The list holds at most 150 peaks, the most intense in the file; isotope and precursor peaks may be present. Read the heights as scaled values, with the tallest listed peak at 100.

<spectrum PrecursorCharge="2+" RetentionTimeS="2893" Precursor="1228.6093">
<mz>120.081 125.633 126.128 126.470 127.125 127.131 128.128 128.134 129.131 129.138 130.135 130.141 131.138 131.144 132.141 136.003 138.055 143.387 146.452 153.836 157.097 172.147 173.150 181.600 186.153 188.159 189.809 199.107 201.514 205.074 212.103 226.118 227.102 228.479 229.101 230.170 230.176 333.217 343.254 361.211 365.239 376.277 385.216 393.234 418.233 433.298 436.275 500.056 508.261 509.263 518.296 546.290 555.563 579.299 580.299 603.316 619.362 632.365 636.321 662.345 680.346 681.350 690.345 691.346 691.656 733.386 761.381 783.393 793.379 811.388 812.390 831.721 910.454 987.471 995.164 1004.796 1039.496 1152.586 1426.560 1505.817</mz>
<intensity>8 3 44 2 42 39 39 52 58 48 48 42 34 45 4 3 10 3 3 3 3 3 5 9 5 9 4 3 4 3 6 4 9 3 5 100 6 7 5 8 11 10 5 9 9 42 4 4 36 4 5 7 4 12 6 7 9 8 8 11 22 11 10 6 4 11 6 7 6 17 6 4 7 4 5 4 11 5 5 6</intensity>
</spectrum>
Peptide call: [TMT6plex]-YDATMVEINPMVEDADGK[TMT6plex]
Estimated probability: 99%
Mods: a TMT 6/10/11-plex tag on the N-terminus and a TMT 6/10/11-plex tag on K18
Calculated mass: 2455.2017 Da
Precursor error: +1.0 ppm
Bonds covered: 11 of 17
Residues the ladder does not order: N9-D14, A15-D16
Peak labels: 126.128 [tag reporter] | 127.125 [tag reporter] | 127.131 [tag reporter] | 128.128 [tag reporter] | 128.134 [tag reporter] | 129.131 [tag reporter] | 129.138 [tag reporter] | 130.135 [tag reporter] | 130.141 [tag reporter] | 131.138 [tag reporter] | 131.144 [tag reporter] | 132.141 [tag reporter 13C] | 230.170 [cleaved tag] | 365.239 [a1] | 376.277 [y1] | 393.234 [b1] | 433.298 [y2] | 508.261 [b2] | 509.263 [b2 13C] | 579.299 [b3] | 580.299 [b3 13C] | 619.362 [y4] | 680.346 [b4] | 681.350 [b4 13C] | 783.393 [a5] | 793.379 [b5-H2O] | 811.388 [b5] | 812.390 [b5 13C] | 910.454 [b6] | 1039.496 [b7] | 1152.586 [b8]

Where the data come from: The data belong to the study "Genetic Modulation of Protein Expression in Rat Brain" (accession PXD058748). Sample origin: Rattus norvegicus. Recorded for this sample: material: whole brain. Proteins were cut into peptides with trypsin. The measurements used Orbitrap Fusion as the mass spectrometer and HCD for fragmentation.